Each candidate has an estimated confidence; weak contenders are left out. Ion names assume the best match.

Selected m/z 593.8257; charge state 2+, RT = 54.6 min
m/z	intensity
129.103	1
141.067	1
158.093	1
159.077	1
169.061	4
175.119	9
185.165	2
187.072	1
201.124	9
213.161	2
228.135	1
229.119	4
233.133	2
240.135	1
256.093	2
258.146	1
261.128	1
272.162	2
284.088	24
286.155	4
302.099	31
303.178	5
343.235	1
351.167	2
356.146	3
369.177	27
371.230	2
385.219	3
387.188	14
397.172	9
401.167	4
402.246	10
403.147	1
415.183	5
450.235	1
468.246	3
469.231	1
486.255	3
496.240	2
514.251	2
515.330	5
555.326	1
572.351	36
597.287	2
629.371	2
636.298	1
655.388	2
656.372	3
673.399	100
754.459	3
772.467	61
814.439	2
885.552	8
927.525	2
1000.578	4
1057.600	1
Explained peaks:
y1-NH3+ 158.093
a2+ 159.077
b2-H2O+ 169.061
y1+ 175.119
internal IV-CO 185.165
b2+ 187.072
internal VT 201.124
internal IV 213.161
internal VQ 228.135
internal DI 229.119
internal VTG-H2O 240.135
internal VTG 258.146
internal TGI 272.162
b3-H2O+ 284.088
b3+ 302.099
y2+ 303.178
internal IVTG 371.230
y3-NH3+ 385.219
a4+ 387.188
b4-H2O+ 397.172
y3+ 402.246
b4+ 415.183
a5+ 486.255
b5-H2O+ 496.240
b5+ 514.251
y4+ 515.330
y5-NH3+ 555.326
y5+ 572.351
b6-H2O+ 597.287
y6-H2O+ 655.388
y6-NH3+ 656.372
y6+ 673.399
y7-H2O+ 754.459
y7+ 772.467
y8+ 885.552
y9+ 1000.578
y10+ 1057.600
Rank 1: EGDIVTGIVQR, confident
Molecular formula: C50H87N15O18
Precursor mass error: +1.3 ppm
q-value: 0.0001
Protein: Transcription termination/antitermination protein NusA (nusA, A0A857DFZ6)
Residues whose order the peaks leave open: none

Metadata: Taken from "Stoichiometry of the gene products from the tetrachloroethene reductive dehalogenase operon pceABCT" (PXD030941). Sample: Dehalobacter restrictus. Proteolysis was carried out with trypsin. Fragment spectra were generated by HCD and measured on Orbitrap Exploris 480.